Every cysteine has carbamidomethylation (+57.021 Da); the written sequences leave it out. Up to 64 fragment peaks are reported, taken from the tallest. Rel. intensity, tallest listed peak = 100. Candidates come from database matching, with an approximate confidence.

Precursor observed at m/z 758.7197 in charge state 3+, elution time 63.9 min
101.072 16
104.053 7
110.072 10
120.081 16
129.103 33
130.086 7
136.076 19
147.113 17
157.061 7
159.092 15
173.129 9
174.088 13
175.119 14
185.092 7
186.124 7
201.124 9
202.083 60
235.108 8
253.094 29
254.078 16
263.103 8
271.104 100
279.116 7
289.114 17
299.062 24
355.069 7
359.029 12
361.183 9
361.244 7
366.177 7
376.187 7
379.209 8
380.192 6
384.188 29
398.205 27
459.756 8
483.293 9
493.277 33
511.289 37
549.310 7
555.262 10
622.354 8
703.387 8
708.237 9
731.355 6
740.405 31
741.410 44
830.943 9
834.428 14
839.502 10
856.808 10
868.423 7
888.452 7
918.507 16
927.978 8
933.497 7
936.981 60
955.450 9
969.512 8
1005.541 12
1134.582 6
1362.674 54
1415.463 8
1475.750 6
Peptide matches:
1. NSSIPN[Deamidated]GKLPMESPAQNFTIK	almost certain, 99%
Calculated monoisotopic mass: 2273.1362 Da
Mass error: +0.5 ppm
Matched intensity: 58%
Cleavages seen: 13 of 20
Source protein: Sodium/hydrogen exchanger 3 (SLC9A3, P48764)
Residues whose order the peaks leave open: N1-S2, G7-K8, P10-M11, P14-Q16, N17-F18, T19-I20
Fragment ions:
101.072 16 immonium Q
104.053 7 immonium M
110.072 10 unassigned
120.081 16 immonium F
129.103 33 y1-18
130.086 7 y1-17
136.076 19 unassigned
147.113 17 y1
157.061 7 unassigned
159.092 15 unassigned
173.129 9 SI-28 internal
174.088 13 a2
175.119 14 unassigned
185.092 7 SP internal
186.124 7 GK internal
201.124 9 SI internal
202.083 60 b2
235.108 8 unassigned
253.094 29 unassigned
254.078 16 unassigned
263.103 8 unassigned
271.104 100 b3-18
279.116 7 unassigned
289.114 17 b3
299.062 24 unassigned
355.069 7 unassigned
359.029 12 unassigned
361.183 9 unassigned
361.244 7 y3
366.177 7 unassigned
376.187 7 unassigned
379.209 8 unassigned
380.192 6 unassigned
384.188 29 b4-18
398.205 27 PN[Deamidated]GK internal
459.756 8 y8^2
483.293 9 unassigned
493.277 33 unassigned
511.289 37 PN[Deamidated]GKL internal
549.310 7 unassigned
555.262 10 unassigned
622.354 8 y5
703.387 8 unassigned
708.237 9 unassigned
731.355 6 unassigned
740.405 31 unassigned
741.410 44 unassigned
830.943 9 y15^2
834.428 14 unassigned
839.502 10 unassigned
856.808 10 unassigned
868.423 7 unassigned
888.452 7 y16^2
918.507 16 y8
927.978 8 y17-18^2
933.497 7 unassigned
936.981 60 y17^2
955.450 9 unassigned
969.512 8 unassigned
1005.541 12 y9
1134.582 6 y10
1362.674 54 y12
1415.463 8 unassigned
1475.750 6 y13

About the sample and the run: The sample was prepared from Homo sapiens. Recorded for this sample: material: kidney tissue; method: LC-MS/MS, Q Exactive HF. Cleaved with trypsin. Note that fragmentation was by HCD.